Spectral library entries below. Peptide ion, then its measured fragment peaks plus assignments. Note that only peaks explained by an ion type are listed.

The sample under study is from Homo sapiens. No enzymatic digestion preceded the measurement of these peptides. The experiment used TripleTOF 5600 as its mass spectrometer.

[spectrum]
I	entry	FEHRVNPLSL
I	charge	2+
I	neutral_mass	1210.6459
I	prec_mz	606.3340
M/Z,rel_int,Annotation
1062.539,107,b9-H2O
993.507,105,b8
965.534,521,a8
935.546,129,y8
880.452,280,b7
783.386,999,b6
669.357,119,b5
570.275,184,b4
540.786,253,b9++
497.275,338,b8++
392.202,329,b6++
249.119,190,a2
120.081,149,immonium F
Estimated confidence: firm, 99%

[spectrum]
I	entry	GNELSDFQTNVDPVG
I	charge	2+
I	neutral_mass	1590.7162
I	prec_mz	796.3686
M/Z,rel_int,Annotation
1399.615,95,b13-H2O
1320.572,395,b12
1302.570,151,b12-H2O
1205.542,162,b11
1188.503,142,b11-NH3
1187.524,133,b11-H2O
992.434,107,b9
891.385,116,b8
829.418,123,y8
763.332,152,b7
745.301,125,b7-H2O
701.337,102,y7
501.227,156,b5
483.221,96,b5-H2O
414.196,203,b4
397.170,188,b4-NH3
387.190,327,y4
369.174,276,y4-H2O
301.112,638,b3
284.085,146,b3-NH3
272.158,999,y3
172.071,349,b2
120.083,143,immonium F
Estimated confidence: firm, 99%

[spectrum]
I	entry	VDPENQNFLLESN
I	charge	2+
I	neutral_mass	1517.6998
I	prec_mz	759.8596
M/Z,rel_int,Annotation
1299.629,408,b11
1170.571,706,b10
1153.546,402,b10-NH3
1057.490,338,b9
1040.469,460,b9-NH3
944.404,996,b8
926.398,327,b8-H2O
797.349,329,b7
683.313,304,b6
462.226,499,y4
444.207,356,y4-H2O
349.140,465,y3
220.093,999,y2
133.061,372,y1
Estimated confidence: firm, 99%

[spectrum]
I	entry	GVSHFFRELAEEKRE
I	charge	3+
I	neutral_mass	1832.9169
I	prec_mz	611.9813
M/Z,rel_int,Annotation
1677.846,857,y13
1659.834,146,y13-H2O
1590.813,291,y12
1453.742,999,y11
1436.718,94,y11-NH3
1306.679,271,y10
1273.624,62,b11
1144.587,84,b10
1003.511,103,y8
874.470,128,y7
839.415,218,y13++
795.896,102,y12++
761.384,220,y6
690.335,130,y5
559.950,274,y13+++
543.289,54,y4-H2O
537.286,60,b9++
530.938,162,y12+++
432.261,296,y3
129.104,212,a2
110.074,99,immonium H
Estimated confidence: firm, 99%